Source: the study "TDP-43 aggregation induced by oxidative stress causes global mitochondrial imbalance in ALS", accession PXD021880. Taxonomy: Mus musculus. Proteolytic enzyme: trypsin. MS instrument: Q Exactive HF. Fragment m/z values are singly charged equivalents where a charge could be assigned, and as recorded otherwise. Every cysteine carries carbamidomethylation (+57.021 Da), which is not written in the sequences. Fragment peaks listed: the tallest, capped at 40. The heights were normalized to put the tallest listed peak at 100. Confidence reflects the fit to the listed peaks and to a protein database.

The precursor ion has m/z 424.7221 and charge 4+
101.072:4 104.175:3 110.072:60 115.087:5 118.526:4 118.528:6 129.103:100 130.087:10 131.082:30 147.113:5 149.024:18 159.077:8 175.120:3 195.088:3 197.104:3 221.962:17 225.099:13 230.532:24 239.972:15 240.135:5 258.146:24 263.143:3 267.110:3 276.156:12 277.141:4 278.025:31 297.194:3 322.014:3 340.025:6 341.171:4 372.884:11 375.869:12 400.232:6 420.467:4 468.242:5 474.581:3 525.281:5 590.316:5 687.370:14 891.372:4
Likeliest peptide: SAKEHQEAKPAKDEK (prob. 0.99)
Matched intensity: 58% | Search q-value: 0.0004 | From protein: E3 ubiquitin-protein ligase RBBP6 (Rbbp6, P97868) | Taxon: Mus musculus
Matched peaks: 101.07 Imm-Q | 110.07 Imm-H | 129.10 y1-H2O | 130.09 y1-NH3 | 131.08 a2 | 147.11 y1 | 159.08 b2 | 258.15 y2-H2O | 276.16 y2 | 277.14 b5²⁺ | 297.19 internal AKP | 341.17 b6²⁺ | 420.47 p-NH3⁴⁺ | 590.32 y5 | 687.37 y6